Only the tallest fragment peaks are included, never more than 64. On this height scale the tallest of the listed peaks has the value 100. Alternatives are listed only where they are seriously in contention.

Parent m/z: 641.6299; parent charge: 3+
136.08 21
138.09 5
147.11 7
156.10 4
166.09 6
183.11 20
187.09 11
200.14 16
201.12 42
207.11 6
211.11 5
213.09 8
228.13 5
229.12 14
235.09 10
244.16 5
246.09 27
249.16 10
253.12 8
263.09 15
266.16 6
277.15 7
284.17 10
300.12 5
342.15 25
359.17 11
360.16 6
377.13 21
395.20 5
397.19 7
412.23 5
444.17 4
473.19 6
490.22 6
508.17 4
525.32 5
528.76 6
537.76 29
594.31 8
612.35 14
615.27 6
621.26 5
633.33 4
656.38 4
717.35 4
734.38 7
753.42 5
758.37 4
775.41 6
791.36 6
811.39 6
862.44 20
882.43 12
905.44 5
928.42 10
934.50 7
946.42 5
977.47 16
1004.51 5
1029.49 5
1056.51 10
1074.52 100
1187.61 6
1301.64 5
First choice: EVMMMNLPDSYSLQHK
Posterior probability: 99%
PTMs: none | Calculated mass: 1921.8736 Da | Mass error: -3.0 ppm | Share of listed intensity explained: 72% | Bond coverage: 13 of 15 | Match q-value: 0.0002 | Species: Segatella baroniae | Measured neutral mass: 1921.868 Da
Interpreted peaks:
136.08 21 Imm-Y
138.09 5 ?
147.11 7 y1
156.10 4 ?
166.09 6 ?
183.11 20 ?
187.09 11 ?
200.14 16 int(NL-CO)
201.12 42 a2
207.11 6 ?
211.11 5 b2-H2O
213.09 8 int(PD)
228.13 5 int(NL)
229.12 14 b2
235.09 10 ?
244.16 5 ?
246.09 27 int(MN)
249.16 10 ?
253.12 8 ?
263.09 15 int(MM)
266.16 6 y2-H2O
277.15 7 ?
284.17 10 y2
300.12 5 int(PDS)
342.15 25 b3-H2O
359.17 11 int(MNL)
360.16 6 b3
377.13 21 int(MMN)
395.20 5 y3-NH3
397.19 7 ?
412.23 5 y3
444.17 4 ?
473.19 6 b4-H2O
490.22 6 int(MMNL)
508.17 4 int(MMMN)
525.32 5 y4
528.76 6 y9-H2O 2+
537.76 29 y9 2+
594.31 8 y10 2+
612.35 14 y5
615.27 6 ?
621.26 5 ?
633.33 4 ?
656.38 4 ?
717.35 4 ?
734.38 7 ?
753.42 5 ?
758.37 4 ?
775.41 6 y6
791.36 6 ?
811.39 6 ?
862.44 20 y7
882.43 12 ?
905.44 5 ?
928.42 10 ?
934.50 7 ?
946.42 5 b8
977.47 16 y8
1004.51 5 ?
1029.49 5 ?
1056.51 10 y9-H2O
1074.52 100 y9
1187.61 6 y10
1301.64 5 y11

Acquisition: In terms of species, the sample is from Segatella baroniae B14. Enzymatic digestion was performed using trypsin. Acquisition: HCD on Q Exactive HF.